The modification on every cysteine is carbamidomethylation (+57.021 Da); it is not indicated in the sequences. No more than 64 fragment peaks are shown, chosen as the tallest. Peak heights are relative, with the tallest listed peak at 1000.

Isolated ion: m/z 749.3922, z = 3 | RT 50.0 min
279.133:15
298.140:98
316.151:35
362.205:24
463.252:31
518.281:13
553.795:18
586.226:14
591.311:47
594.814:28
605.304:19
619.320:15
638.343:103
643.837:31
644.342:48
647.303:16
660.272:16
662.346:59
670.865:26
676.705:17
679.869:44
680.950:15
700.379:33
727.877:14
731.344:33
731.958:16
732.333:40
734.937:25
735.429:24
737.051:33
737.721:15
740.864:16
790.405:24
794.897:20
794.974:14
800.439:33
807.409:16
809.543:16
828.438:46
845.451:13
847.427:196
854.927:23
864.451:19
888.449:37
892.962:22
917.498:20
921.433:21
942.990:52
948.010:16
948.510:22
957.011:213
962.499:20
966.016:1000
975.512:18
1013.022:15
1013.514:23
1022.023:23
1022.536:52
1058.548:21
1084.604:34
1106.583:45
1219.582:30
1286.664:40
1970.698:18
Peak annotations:
ion	m/z
b3-H2O	298.140
b3	316.151
y4	362.205
y5	463.252
y6	591.311
y12++	594.814
y7-H2O	644.342
b6	647.303
y7	662.346
y14-H2O++	670.865
y14++	679.869
y8	790.405
y16++	800.439
y9	847.427
b8	888.449
y19-H2O++	957.011
y19++	966.016
b10	1058.548
b12	1286.664
Peptide call: DSIPYALQGIDILGQAQTGTGK
Estimated probability: 99%
Molecular formula: C98H160N26O34
Theoretical neutral mass: 2245.1590 Da
Share of listed intensity explained: 64%
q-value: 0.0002
From protein: DEAD-box ATP-dependent RNA helicase CshA (cshA, Q99SH6)
Position in protein: 31-52
Measured neutral mass: 2245.155 Da
Stretches of unproven order: D1-I3, P4-A6, L7-Q8, G9-I10, D11-I12, G19-K22

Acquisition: The sample was obtained from Staphylococcus aureus. Conditions of this sample: strain: USA300 JE2; material: cells; medium: tryptic soy agar with 100 mM MgCl2; time: 24 h growth; extract: streptavidin enrichment of probe-labelled proteins. Enzyme: trypsin. Instrument = LTQ Orbitrap; fragmentation = CID.